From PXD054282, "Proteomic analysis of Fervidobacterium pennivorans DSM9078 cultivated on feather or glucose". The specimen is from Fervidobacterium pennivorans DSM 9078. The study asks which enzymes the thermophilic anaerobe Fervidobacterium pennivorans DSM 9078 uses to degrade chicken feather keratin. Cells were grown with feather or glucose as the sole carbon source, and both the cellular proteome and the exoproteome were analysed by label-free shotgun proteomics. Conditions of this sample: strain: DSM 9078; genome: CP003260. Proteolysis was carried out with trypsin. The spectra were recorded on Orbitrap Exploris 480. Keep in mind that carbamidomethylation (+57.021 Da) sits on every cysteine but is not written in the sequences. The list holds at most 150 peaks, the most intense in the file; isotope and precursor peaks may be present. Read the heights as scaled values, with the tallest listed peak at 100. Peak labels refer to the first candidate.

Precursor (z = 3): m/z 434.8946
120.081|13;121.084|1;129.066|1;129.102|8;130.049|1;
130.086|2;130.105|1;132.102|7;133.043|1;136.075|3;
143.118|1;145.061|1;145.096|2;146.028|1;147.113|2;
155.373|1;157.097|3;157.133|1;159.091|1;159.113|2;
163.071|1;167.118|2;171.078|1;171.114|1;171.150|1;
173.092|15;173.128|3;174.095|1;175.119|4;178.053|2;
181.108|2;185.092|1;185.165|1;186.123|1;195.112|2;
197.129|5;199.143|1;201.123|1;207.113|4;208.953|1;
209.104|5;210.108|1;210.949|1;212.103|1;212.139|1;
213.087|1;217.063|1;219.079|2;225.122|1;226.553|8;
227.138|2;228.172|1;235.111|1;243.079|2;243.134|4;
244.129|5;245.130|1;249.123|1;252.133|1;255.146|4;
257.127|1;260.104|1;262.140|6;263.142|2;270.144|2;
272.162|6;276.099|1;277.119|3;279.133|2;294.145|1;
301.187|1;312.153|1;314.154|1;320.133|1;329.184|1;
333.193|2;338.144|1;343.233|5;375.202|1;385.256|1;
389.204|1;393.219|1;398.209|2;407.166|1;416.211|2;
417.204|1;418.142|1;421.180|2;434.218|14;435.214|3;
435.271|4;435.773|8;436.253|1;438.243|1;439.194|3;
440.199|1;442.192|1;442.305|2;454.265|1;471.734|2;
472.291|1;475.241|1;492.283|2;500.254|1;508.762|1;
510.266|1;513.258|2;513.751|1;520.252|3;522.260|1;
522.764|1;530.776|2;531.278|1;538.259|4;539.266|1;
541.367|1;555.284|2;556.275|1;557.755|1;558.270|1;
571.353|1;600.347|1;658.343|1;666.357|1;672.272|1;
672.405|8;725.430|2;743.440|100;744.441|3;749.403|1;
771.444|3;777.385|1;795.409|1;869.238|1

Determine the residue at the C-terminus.
Leucine or isoleucine (L/I)

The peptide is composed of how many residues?
Residues: 11.

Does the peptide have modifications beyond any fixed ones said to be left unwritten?
No reportable modification.

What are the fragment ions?
120.081,immonium F
121.084,immonium F isotope
132.102,y1
181.108,a2
209.104,b2
210.108,b2 isotope
243.134,y2-NH3
320.133,b3-H2O
338.144,b3
398.209,b7-H2O++
421.180,b4-H2O
439.194,b4
440.199,b4 isotope
471.734,b8++
510.266,a5
513.258,b9-H2O++
513.751,b9-NH3++
520.252,b5-H2O
522.260,b9++
522.764,b9++ isotope
538.259,b5
539.266,b5 isotope
666.357,b6
795.409,b7-H2O

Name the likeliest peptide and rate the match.
HAETVKFETQL (very high, 99%)

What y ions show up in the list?
y1.

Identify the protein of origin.
Uncharacterized protein (Ferpe_1343, H9UD27), residues 381 to 391.

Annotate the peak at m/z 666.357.
The peak at m/z 666.357 is b6: the first 6 residues (HAETVK), charge 1+.

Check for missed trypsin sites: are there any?
1, C-terminal to K6.